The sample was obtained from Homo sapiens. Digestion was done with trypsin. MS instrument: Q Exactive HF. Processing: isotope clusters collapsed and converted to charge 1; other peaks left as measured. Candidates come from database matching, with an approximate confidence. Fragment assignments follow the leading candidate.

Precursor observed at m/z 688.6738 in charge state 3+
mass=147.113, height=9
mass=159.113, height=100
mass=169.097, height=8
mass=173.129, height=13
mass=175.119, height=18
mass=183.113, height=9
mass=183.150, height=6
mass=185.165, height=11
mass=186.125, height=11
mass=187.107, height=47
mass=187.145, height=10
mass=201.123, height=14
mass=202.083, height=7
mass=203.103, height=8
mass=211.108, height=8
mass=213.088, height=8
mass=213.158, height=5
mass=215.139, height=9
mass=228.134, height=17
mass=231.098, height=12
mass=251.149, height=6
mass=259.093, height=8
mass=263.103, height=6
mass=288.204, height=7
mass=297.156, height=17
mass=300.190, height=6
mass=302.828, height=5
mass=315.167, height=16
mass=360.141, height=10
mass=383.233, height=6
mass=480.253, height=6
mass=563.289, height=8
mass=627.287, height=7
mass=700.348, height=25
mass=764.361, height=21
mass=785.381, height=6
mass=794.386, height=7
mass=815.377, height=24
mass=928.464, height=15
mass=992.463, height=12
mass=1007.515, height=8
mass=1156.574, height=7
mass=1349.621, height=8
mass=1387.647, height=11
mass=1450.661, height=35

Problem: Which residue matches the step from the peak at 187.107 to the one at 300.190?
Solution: A residue mass of 113.084, that of leucine or isoleucine (L/I), matches the observed gap of 113.083.

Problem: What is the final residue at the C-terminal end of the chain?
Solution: Residue: arginine (R).

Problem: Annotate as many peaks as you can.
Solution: 159.113 (a2), 169.097 (b2-18), 173.129 (int(SI-28)), 175.119 (y1), 183.113 (int(SI-18)), 185.165 (int(VL-28)), 187.107 (b2), 187.145 (int(IT-28)), 201.123 (int(SI)), 202.083 (int(NS)), 203.103 (int(TE-28)), 213.088 (int(TE-18)), 213.158 (int(VL)), 215.139 (int(IT)), 228.134 (int(LN)), 231.098 (int(TE)), 259.093 (int(EE)), 297.156 (int(LNS-18)), 300.190 (b3), 315.167 (int(LNS)), 360.141 (int(TEE)), 480.253 (y4), 563.289 (y5-64), 627.287 (y5), 700.348 (y6-64), 764.361 (y6), 815.377 (y7-64), 928.464 (y8-64), 992.463 (y8), 1156.574 (y10-64), 1349.621 (y11), 1450.661 (y12)

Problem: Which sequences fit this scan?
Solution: SVLNSITEEVLDHM(ox)GTFR - confident, 99%